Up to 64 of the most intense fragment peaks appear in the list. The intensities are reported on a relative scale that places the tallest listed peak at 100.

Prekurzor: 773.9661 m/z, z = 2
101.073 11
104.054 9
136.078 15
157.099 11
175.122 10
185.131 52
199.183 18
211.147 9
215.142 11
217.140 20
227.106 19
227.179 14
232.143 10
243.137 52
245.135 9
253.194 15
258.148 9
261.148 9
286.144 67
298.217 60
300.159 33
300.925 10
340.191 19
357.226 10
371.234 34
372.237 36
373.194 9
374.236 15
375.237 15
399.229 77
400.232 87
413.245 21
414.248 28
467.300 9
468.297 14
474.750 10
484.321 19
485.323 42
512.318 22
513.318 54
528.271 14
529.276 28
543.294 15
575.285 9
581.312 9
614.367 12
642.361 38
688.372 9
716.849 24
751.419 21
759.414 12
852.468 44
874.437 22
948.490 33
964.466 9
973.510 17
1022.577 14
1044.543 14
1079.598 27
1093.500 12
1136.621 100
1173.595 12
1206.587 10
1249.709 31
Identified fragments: 175.12 (y1 +R), 581.31 (y5), 751.42 (y7 +GL), 852.47 (y8 +T), 1022.58 (y10 +GI), 1079.60 (y11 +G), 1136.62 (y12 +G), 1249.71 (y13 +I), 185.13 (b2 +IA), 298.22 (b3 +I), 136.08 (immonium Y)
Interpretation: IAIIGGGITGLTAAYR, high
Calculated mass: 1545.8879 Da; Precursor error: +19.2 ppm; Matched intensity: 25%; Backbone bonds with an ion: 9 of 15; Source protein: Coproporphyrinogen III oxidase (hemG, A0AAW8R918); Protein positions: 8-23

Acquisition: Sample conditions: material: bacterial cells; medium: meat simulation medium; time: exponential growth phase. Digestion enzyme: trypsin. Acquisition: HCD on Q Exactive HF-X.